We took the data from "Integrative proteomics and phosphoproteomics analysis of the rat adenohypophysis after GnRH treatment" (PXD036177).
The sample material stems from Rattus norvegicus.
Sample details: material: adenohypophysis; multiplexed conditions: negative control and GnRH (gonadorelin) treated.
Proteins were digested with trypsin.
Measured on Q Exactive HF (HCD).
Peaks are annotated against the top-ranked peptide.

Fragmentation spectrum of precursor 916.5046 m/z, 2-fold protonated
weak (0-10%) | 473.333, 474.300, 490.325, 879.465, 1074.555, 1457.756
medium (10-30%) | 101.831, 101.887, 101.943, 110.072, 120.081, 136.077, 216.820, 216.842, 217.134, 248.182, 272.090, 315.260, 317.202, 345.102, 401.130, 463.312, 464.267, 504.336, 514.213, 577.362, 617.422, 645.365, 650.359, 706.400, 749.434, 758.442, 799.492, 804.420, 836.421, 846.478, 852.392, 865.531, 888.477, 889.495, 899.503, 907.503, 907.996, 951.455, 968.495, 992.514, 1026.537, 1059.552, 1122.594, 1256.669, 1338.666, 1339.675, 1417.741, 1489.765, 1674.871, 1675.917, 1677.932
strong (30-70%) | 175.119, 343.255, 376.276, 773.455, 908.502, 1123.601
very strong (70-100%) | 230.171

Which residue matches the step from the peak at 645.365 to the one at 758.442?
Difference 113.077, in line with leucine or isoleucine (L/I) (residue mass 113.084).

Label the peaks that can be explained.
tag ion = 230.171 | b1 = 343.255 | y1 = 175.119 | y7 = 773.455 | parent-NH3²⁺ iso1 = 908.502 | parent-NH3²⁺ = 907.996 | b5 = 758.442 | y13 = 1489.765 | b4 = 645.365 | b7 = 1059.552 | a1 = 315.260 | y8 = 888.477 | parent-H2O²⁺ = 907.503 | y9 = 1074.555 | b2 = 474.300

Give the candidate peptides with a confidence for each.
[TMT6plex]-IMGNIWDASLVVER
Confidence in the match: 99%
Close rivals: nothing close

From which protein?
Nuclear pore complex protein Nup155 (Nup155, P37199), residues 672 to 685.